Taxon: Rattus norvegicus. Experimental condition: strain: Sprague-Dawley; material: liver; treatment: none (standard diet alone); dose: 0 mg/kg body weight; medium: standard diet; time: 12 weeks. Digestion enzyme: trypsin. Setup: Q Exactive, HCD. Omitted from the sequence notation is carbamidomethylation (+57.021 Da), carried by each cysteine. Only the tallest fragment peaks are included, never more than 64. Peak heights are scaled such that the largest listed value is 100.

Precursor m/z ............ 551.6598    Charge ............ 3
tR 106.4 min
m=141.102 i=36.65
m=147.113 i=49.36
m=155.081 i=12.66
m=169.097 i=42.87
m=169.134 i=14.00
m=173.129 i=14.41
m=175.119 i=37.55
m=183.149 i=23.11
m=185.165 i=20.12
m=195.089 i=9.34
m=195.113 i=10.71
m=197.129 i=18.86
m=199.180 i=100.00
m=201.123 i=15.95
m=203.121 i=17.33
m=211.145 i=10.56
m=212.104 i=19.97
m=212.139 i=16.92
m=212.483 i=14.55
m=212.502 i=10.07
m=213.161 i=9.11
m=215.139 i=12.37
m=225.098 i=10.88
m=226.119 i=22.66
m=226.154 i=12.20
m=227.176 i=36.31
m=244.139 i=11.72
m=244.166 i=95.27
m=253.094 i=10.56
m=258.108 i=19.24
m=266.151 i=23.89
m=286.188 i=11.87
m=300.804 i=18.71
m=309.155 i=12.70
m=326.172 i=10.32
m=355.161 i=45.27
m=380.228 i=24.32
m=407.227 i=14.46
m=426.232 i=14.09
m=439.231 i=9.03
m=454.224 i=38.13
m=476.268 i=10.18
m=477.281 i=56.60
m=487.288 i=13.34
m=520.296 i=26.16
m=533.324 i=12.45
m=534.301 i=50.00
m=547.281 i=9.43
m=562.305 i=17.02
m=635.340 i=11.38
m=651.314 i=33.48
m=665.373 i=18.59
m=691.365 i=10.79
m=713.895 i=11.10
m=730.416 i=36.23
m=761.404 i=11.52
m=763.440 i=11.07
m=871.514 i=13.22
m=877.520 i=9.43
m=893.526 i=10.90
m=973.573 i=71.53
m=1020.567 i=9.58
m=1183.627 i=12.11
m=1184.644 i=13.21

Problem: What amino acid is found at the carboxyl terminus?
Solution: Lysine, written K.

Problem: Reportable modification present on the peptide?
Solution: The answer is no.

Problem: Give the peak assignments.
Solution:
ion	m/z
y1 +K	147.113
y2 +P	244.166
y3 +Y	407.227
y5 +DI	635.340
y6 +K	763.440
y8 +PL	973.573
y8++	487.288
y12++	665.373
y13++ +P	713.895
y13+++	476.268
b2 +IL	227.176
y2-H2O	226.154
y10-NH3	1184.644
a2	199.180
int(PAG)	226.119
int(AGE)	258.108
int(EVP)	326.172
int(PAGE)	355.161
int(PLKDIY)	730.416

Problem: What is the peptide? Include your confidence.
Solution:
1) ILPAGEVPLKDIYPK - very high, 99%